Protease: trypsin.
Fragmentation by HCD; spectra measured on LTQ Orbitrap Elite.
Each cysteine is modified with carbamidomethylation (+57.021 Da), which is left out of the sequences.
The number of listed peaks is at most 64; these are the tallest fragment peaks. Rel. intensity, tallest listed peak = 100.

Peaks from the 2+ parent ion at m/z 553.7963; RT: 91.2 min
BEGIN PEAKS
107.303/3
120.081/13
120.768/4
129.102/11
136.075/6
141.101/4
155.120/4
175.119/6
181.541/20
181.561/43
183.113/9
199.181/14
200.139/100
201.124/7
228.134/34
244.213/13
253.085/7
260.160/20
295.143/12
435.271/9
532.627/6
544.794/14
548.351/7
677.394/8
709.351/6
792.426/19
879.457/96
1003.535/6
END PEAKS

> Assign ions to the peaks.
y1 +R (175.119); y3 +FL (435.271); y4 +I (548.351); y5 +E (677.394); y6 +D (792.426); y7 +S (879.457); b2 +NL (228.134); a2 (200.139); parent-H2O^2 (544.794); internal LS-H2O (183.113); internal LS (201.124); immonium F (120.081)

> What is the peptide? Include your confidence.
#1 NLSDEIFLR (0.99)

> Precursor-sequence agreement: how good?
A theoretical m/z of 553.7957 puts the error at +1.1 ppm.

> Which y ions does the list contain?
y1, y3, y4, y5, y6 and y7.

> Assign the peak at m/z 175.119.
The signal at m/z 175.119 corresponds to y1, namely the last residue (R), charge 1+.

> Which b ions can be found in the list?
b2.